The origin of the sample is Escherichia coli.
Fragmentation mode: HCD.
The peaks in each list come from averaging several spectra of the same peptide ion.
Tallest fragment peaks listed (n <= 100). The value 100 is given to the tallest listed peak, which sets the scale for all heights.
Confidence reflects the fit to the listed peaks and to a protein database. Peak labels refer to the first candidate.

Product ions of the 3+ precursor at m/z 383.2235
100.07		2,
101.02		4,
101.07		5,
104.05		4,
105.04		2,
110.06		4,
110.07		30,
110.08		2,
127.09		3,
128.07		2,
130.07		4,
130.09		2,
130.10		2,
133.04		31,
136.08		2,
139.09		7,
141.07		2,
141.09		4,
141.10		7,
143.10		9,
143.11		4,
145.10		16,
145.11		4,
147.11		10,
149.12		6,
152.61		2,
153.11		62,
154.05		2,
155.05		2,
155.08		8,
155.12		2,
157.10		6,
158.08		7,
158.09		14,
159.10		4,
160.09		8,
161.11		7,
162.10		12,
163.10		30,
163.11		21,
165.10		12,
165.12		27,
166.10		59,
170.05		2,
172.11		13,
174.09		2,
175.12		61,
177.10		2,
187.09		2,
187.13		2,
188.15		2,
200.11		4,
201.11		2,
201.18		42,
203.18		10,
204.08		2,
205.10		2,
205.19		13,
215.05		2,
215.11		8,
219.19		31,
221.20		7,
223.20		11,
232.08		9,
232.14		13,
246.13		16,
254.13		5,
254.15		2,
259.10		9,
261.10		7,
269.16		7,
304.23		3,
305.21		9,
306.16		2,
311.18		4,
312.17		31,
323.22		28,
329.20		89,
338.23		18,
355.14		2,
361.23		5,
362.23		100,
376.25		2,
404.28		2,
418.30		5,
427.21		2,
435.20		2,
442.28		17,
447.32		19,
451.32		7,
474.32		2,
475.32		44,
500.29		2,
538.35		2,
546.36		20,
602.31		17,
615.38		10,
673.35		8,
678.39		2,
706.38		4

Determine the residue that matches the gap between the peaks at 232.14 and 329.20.
The residue matching the gap of 97.06 is proline (P), residue mass 97.05.

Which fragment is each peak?
175.12 y1
232.14 y2
329.20 y3
165.10 y3^2
442.28 y4
602.31 y5
673.35 y6
362.23 b1
475.32 b2
546.36 b3
706.38 b4
158.09 y1-NH3
215.11 y2-NH3
311.18 y3-H2O
312.17 y3-NH3
447.32 a2
678.39 a4
133.04 C(cam) immonium
305.21 cleaved tag

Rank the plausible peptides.
[iTRAQ8plex]-GIAC[Carbamidomethyl]IPGR, confident, 99%

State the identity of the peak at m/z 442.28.
m/z 442.28, ion y4, the last 4 residues (IPGR), charge 1+.

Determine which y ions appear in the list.
y1, y2, y3, y4, y5 and y6.

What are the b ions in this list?
b1, b2, b3 and b4.

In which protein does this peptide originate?
Hydroxypyruvate isomerase (hyi, P30147), residues 72 to 79.